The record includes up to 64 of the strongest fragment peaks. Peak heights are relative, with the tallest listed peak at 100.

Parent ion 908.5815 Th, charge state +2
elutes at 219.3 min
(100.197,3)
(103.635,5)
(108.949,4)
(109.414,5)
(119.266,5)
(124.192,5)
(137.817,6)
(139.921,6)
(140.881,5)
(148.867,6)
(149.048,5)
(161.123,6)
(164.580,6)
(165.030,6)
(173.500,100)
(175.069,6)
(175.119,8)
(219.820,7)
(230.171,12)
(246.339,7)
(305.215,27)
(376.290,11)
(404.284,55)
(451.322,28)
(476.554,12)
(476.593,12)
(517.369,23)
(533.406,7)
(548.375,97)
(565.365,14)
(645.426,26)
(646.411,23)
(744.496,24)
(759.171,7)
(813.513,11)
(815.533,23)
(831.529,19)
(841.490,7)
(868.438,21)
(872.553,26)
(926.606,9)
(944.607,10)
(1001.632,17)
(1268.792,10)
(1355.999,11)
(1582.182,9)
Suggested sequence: [+304.2071]-VLQVSIGPGLPK[+304.2071] - 99%
Molecular formula: C72[13C]14H148N16[15N]4O21
Precursor error: +0.3 ppm
Matched intensity: 55%
Bond coverage: 9 of 11
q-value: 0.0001
Source protein: Unconventional myosin-Ie (Myo1e, E9Q634)
Organism: Mus musculus
Measured neutral mass: 1815.148 Da
Order taken from the database: P8-L10
Identified fragments: 305.22 is cleaved tag, 376.29 is a1+, 404.28 is b1+, 451.32 is y1+, 517.37 is b2+, 548.38 is y2+, 645.43 is b3+, 744.50 is b4+, 813.51 is b5-H2O+, 815.53 is y5+, 831.53 is b5+, 872.55 is y6+, 926.61 is b6-H2O+, 944.61 is b6+, 1001.63 is b7+, 1268.79 is b10+

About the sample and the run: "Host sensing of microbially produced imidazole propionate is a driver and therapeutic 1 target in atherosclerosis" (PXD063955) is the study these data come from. Source organism: Mus musculus. Proteins were digested with trypsin. Peptides were fragmented with HCD and the spectra were recorded on Orbitrap Fusion.